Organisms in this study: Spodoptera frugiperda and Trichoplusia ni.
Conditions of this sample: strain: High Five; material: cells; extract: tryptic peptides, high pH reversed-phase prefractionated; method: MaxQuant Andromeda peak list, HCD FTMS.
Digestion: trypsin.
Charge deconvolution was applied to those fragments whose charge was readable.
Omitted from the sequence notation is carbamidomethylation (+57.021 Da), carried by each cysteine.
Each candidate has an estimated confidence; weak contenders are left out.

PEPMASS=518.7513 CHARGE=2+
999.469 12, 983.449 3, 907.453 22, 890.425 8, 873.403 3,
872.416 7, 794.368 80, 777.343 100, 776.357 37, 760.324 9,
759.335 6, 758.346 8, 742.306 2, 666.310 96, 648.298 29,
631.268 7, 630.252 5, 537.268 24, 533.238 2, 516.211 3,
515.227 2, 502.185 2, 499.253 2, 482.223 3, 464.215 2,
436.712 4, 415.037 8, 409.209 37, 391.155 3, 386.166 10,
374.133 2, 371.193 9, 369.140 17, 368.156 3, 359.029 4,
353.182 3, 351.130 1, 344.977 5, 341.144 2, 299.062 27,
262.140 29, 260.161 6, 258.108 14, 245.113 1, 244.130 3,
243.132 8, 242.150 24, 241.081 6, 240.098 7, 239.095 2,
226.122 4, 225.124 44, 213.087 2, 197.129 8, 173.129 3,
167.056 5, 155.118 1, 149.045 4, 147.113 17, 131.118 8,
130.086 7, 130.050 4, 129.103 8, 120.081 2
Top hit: [+42.0106]-SLQEQFDK
Assignment confidence: 99%
Mods: acetylation on the N-terminus
Calculated mass: 1035.4873 Da
Precursor error: +0.7 ppm
Backbone bonds with an ion: 7 of 7
Precursor neutral mass: 1035.488 Da
Residues whose order the peaks leave open: none
Fragment ions: 120.081 [imm. F], 129.103 [y1-H2O], 130.050 [b1], 130.086 [y1-NH3], 147.113 [y1], 225.124 [b2-H2O], 240.098 [int(QE-H2O)], 242.150 [int(LQ)], 243.132 [b2], 244.130 [y2-H2O], 245.113 [y2-NH3], 258.108 [int(QE)], 262.140 [y2], 353.182 [b3-H2O], 368.156 [int(QEQ-H2O)], 371.193 [b3], 386.166 [int(QEQ)], 409.209 [y3], 482.223 [b4-H2O], 499.253 [int(LQEQ)], 533.238 [int(QEQF)], 537.268 [y4], 648.298 [y5-H2O], 666.310 [y5], 776.357 [y6-H2O], 777.343 [y6-NH3], 794.368 [y6], 890.425 [y7-NH3], 907.453 [y7]